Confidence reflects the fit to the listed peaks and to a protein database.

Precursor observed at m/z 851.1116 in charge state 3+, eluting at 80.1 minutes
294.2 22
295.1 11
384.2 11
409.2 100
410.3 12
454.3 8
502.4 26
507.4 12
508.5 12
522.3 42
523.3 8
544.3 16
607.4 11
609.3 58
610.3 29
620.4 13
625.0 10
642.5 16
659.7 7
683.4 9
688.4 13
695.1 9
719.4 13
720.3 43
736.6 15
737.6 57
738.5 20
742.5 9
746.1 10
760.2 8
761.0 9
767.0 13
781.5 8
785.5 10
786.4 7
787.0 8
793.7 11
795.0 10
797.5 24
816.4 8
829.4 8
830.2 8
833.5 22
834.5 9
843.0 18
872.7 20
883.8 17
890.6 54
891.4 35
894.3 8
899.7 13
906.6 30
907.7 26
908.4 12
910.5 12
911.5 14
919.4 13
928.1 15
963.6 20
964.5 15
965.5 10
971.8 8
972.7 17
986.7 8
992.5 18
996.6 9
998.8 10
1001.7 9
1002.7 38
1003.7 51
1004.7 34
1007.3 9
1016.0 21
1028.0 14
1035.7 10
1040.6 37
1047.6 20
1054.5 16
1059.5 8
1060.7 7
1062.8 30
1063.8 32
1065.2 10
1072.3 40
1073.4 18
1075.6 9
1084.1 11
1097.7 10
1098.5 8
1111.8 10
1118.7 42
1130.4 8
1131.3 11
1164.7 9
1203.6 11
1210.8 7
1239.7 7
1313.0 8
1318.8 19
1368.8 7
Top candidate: RLDSGISFSEFSYVLLQSLDFK [99%]
Calculated monoisotopic mass: 2550.3006 Da
Mass error: +4.8 ppm
Explained intensity: 29%
From protein: Tyrosine--tRNA ligase (tyrS, U1F7P7)
Species: Cutibacterium granulosum
Measured neutral mass: 2550.313 Da
Residues whose order the peaks leave open: R1-D3, G5-I6, S7-F11, S12-Q17, F21-K22
Peak labels: {"y2": 294.2, "y3": 409.2, "y3 M+1": 410.3, "b4-H2O": 454.3, "y4": 522.3, "y4 M+1": 523.3, "y5": 609.3, "y5 M+1": 610.3, "b11²⁺": 620.4, "b6": 642.5, "y6-H2O": 719.4, "y6-NH3": 720.3, "y13²⁺ or b14²⁺": 795.0, "y14-H2O²⁺": 829.4, "y8 or b9": 963.6, "b17²⁺": 971.8, "y18²⁺": 1040.6, "b19²⁺": 1072.3, "y19²⁺": 1084.1, "b11": 1239.7}

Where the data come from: Species: Cutibacterium granulosum DSM 20700. The peptides come from proteins digested with trypsin. For these measurements the instrument was Orbitrap Fusion Lumos and fragmentation was done by CID. Fragment masses are of low resolution, good to about 0.5 m/z.